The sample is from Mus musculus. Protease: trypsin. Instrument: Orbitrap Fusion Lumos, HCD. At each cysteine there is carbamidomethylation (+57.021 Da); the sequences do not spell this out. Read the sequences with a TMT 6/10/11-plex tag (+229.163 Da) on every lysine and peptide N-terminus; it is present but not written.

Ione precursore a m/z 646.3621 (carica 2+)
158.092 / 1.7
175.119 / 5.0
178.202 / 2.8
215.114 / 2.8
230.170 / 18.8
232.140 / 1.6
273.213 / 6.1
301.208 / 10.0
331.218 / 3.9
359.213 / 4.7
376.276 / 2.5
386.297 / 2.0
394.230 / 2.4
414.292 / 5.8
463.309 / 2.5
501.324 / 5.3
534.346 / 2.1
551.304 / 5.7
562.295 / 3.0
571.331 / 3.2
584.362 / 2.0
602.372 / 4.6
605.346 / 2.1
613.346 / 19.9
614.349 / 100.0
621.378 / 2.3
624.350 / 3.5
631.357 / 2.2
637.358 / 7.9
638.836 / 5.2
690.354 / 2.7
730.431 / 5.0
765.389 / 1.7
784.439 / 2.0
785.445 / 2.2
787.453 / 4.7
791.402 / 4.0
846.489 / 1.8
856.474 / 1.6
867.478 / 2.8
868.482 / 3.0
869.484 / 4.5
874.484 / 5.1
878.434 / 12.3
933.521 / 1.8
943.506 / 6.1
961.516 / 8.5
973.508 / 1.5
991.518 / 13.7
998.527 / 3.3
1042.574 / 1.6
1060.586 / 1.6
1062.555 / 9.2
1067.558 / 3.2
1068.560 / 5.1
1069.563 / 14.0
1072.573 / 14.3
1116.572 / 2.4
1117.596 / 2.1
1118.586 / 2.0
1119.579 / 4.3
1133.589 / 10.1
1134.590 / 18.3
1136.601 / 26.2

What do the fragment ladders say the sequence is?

Since the precursor at m/z 646.3621 has charge 2+, its neutral mass is 1290.710 Da.

y ions read from the C-terminal end; the starting point is water plus a proton (19.018):
y1 175.119: +156.101 = R
y2 232.140: +57.021 = G
y 562.295: +330.155 = a gap, not read here
y 690.354: +128.059 = Q
y 791.402: +101.048 = T
y 878.434: +87.032 = S
y 991.518: +113.084 = L/I
Whole peptide (MH+) minus the last y ion: 300.20 = A with the terminal +229.16

Take a proton (1.007) as the start and read the b series from the N-terminus:
b1 301.208: +300.201 = A with the terminal +229.16
b2 414.292: +113.084 = L/I
b3 501.324: +87.032 = S
b4 602.372: +101.048 = T
b5 730.431: +128.059 = Q
b6 787.453: +57.022 = G
b7 874.484: +87.031 = S
b8 961.516: +87.032 = S
b9 1060.586: +99.070 = V
b10 1117.596: +57.010 = G
Remaining mass between the last b ion and MH+ - H2O: 156.11 = R

Spectrum assigned to ALSTQGSSVGR (calc. 1290.709 Da). Note that the steps do not separate L from I.

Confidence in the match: 99%
Ions assigned: 175.119 (y1 +R), 232.140 (y2 +G), 562.295 (y6), 690.354 (y7 +Q), 791.402 (y8 +T), 878.434 (y9 +S), 991.518 (y10 +L), 301.208 (b1 +A), 414.292 (b2 +L), 501.324 (b3 +S), 602.372 (b4 +T), 730.431 (b5 +Q), 787.453 (b6 +G), 874.484 (b7 +S), 961.516 (b8 +S), 1060.586 (b9 +V), 1117.596 (b10 +G), 158.092 (y1-NH3), 215.114 (y2-NH3), 973.508 (y10-H2O), 584.362 (b4-H2O), 856.474 (b7-H2O), 943.506 (b8-H2O), 1042.574 (b9-H2O), 273.213 (a1), 386.297 (a2), 846.489 (a7), 933.521 (a8), 637.358 (precursor-H2O++), 230.170 (whole tag)